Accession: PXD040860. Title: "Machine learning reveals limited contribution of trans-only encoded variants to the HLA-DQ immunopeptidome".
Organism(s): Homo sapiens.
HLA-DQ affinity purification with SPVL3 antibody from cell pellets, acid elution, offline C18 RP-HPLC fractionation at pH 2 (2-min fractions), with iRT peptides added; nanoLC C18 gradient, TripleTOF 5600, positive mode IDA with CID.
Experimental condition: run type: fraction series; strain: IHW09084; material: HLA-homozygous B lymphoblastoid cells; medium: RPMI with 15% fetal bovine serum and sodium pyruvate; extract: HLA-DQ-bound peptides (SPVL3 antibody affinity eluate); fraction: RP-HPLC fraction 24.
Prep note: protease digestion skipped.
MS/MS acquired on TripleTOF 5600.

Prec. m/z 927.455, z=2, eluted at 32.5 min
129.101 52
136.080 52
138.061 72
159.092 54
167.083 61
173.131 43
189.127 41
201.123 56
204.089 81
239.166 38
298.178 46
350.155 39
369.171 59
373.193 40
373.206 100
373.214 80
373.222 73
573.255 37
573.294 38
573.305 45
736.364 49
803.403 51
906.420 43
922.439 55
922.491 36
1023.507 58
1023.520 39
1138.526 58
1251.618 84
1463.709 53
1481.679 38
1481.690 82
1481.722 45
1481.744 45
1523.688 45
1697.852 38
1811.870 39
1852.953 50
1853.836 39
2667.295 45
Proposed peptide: VDKMVYWTDITEPSIG
Match probability: 99%
Mods: none
Elemental formula: C84H128N18O27S
Explained intensity: 35%
Backbone bonds with an ion: 8 of 15
Source protein: Nidogen-1 (NID1, P14543)
Residues: 988-1003
Precursor neutral mass: 1852.895 Da
Labelled peaks:
159.092,W immonium
189.127,y2
298.178,int PSI
373.206,y4
573.305,b5
736.364,b6
922.439,b7
1023.507,b8
1138.526,b9
1251.618,b10
1463.709,b12-H2O
1481.690,b12